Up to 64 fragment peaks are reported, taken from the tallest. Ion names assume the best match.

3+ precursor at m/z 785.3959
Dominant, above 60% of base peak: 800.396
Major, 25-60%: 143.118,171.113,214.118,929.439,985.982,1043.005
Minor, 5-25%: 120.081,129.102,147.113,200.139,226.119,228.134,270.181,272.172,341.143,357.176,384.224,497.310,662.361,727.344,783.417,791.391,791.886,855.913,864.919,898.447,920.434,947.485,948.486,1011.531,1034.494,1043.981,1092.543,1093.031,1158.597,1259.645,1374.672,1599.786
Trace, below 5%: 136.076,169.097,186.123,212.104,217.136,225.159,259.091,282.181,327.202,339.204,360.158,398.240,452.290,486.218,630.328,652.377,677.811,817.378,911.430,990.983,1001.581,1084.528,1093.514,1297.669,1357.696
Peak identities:
120.081	immonium F
129.102	y1-H2O
136.076	immonium Y
143.118	a2
147.113	y1
171.113	b2
186.123	VN-CO internal
200.139	NI-CO internal
214.118	VN internal
226.119	PQ internal
228.134	NI internal
259.091	EE internal
270.181	b3
327.202	VNI internal
341.143	PQD internal
357.176	NIE internal
360.158	LDM internal
384.224	b4
486.218	NIEE internal
497.310	b5
630.328	y10++
652.377	y5
783.417	y6
791.391	y13-H2O++
791.886	y13-NH3++
800.396	y13++
855.913	y14-H2O++
864.919	y14++
898.447	y7
920.434	y15-H2O++
929.439	y15++
985.982	y16++
1011.531	y8
1034.494	y17-NH3++
1043.005	y17++
1092.543	y18++
1158.597	y9
1259.645	y10
1374.672	y11
1599.786	y13
Best candidate: AVVNIEEPQDTFLDMSRYVK
Reliability: secure, 99%
PTMs: none
Molecular formula: C104H164N26O34S
Error: +1.5 ppm
Explained intensity: 82%
Cleavages seen: 14 of 19
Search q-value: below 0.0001
From protein: Beta-galactosidase (Amuc_0771, B2UQ71)
Observed mass: 2353.166 Da
Order taken from the database: A1-V2, P8-Q9, S16-V19

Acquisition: Organism of origin: Akkermansia muciniphila ATCC BAA-835. Sample conditions: strain: MucT (ATCC BAA-835); material: cells; medium: basal medium; treatment: vehicle control; time: 12 h. Proteins were proteolysed with trypsin. Precursors were fragmented using HCD; instrument: Orbitrap Exploris 480.